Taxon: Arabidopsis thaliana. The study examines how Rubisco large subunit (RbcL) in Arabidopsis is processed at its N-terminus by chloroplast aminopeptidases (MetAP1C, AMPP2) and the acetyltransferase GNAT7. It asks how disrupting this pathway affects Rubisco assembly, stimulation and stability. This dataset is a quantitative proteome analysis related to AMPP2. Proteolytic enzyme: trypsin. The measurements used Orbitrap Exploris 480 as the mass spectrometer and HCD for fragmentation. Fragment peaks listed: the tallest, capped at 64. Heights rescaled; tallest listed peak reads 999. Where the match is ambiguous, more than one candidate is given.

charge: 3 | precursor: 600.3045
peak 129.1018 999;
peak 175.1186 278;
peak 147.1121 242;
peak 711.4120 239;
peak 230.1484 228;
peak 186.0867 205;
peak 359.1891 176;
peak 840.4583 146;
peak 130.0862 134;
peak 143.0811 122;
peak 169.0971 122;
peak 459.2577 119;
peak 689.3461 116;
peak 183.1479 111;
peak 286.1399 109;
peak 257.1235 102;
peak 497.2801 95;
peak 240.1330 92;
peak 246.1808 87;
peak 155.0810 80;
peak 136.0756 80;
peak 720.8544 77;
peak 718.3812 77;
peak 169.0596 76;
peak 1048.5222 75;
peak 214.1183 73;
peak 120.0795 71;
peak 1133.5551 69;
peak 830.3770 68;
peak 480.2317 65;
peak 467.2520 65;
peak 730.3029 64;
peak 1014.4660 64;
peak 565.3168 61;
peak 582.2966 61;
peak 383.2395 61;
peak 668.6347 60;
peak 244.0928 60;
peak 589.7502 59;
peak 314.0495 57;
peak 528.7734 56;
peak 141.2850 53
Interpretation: TKEPLM[Oxidation]NEETINHVK
ID confidence: 99%
Runners-up: nothing close
PTMs: oxidation on M6
Elemental formula: C76H127N21O27S
Mass error: -0.8 ppm
Explained intensity: 50%
Bond coverage: 8 of 14
Measured neutral mass: 1797.892 Da
Residues the ladder does not order: T1-K2, P4-E8, T10-I11
Ion assignments:
147.1121 → y1
246.1808 → y2
383.2395 → y3
497.2801 → y4
711.4120 → y6
840.4583 → y7
720.8544 → y12 2+
230.1484 → b2
359.1891 → b3
480.2317 → b8 2+
129.1018 → y1-H2O
130.0862 → y1-NH3
730.3029 → internal PLM[Oxidation]NEE